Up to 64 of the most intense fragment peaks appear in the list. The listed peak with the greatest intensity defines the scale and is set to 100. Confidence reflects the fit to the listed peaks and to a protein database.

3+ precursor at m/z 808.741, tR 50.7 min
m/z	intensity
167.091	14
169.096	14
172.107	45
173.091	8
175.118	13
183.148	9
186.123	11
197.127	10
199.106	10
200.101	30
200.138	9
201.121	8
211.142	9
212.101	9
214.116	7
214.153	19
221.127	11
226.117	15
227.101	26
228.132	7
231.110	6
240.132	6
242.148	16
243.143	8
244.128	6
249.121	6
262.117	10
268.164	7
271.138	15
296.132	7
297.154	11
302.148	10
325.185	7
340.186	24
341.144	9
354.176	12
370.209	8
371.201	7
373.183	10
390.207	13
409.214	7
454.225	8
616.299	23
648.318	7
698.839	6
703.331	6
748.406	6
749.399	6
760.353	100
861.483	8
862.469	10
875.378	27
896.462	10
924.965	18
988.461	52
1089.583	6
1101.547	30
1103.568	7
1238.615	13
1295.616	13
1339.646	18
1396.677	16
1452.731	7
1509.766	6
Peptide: (cam)-AAATFNPELITHILDGSPENTR (moderate, 65%); else AAATFNPELITH(cam)ILDGSPENTR (very weak, 25%)
The site of the modification is ambiguous.
Peak assignments under the best match: a2 = 172.11, int(AT) = 173.09, y1 = 175.12, int(PE-28) = 199.11, b2 = 200.10, int(NP) = 212.10, int(TF-28) = 221.13, int(AAT-18) = 226.12, int(PE) = 227.10, int(TF-18) = 231.11, a3 = 243.14, int(AAT) = 244.13, int(TF) = 249.12, int(FN) = 262.12, b3 = 271.14, int(PEL) = 340.19, int(NPE) = 341.14, b4-18 = 354.18, y3-17 = 373.18, y3 = 390.21, int(NPEL) = 454.23, y5 = 616.30, y6 = 703.33, y7 = 760.35, y8 = 875.38, y16^2 = 896.46, y9 = 988.46, y10 = 1101.55, y11 = 1238.62, y12 = 1339.65, y13 = 1452.73

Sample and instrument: Cleavage enzyme: trypsin. The fragmentation method was HCD.